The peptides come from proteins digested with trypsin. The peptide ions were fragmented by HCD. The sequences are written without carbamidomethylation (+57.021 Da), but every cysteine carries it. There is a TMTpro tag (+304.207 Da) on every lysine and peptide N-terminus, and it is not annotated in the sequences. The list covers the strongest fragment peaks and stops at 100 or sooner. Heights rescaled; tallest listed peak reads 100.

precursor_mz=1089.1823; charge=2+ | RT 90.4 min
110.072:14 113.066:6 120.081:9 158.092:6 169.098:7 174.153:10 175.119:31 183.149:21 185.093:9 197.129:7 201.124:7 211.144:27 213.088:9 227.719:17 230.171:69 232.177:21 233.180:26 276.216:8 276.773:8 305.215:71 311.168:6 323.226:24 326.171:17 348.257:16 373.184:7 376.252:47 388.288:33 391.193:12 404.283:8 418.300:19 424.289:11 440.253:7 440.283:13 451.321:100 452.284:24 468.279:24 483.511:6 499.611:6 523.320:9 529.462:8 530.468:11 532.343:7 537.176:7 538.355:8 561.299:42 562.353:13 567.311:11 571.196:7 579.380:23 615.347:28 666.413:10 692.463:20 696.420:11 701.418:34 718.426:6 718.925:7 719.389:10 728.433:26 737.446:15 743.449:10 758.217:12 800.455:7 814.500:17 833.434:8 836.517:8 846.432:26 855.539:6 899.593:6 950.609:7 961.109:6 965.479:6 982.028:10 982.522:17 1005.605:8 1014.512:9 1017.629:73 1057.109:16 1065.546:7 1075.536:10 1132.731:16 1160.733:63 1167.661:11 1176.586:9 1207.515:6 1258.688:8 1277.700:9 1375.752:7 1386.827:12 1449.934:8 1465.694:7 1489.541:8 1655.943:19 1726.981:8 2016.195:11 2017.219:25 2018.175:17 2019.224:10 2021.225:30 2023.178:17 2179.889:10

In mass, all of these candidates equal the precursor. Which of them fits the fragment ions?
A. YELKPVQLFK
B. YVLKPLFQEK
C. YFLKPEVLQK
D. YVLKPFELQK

C, that is, YFLKPEVLQK.

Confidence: very strong
Interpreted peaks: 120.08 is immonium F, 305.22 is tag ion, 326.17 is PEV internal, 440.28 is a1+, 451.32 is y1+, 468.28 is b1+, 562.35 is y2-NH3+, 567.31 is PEVLQ internal, 579.38 is y2+, 615.35 is b2+, 692.46 is y3+, 728.43 is b3+, 743.45 is b7++, 855.54 is y9++, 1017.63 is y6+, 1132.73 is a4+, 1160.73 is b4+, 1386.83 is b6+, 1449.93 is y7+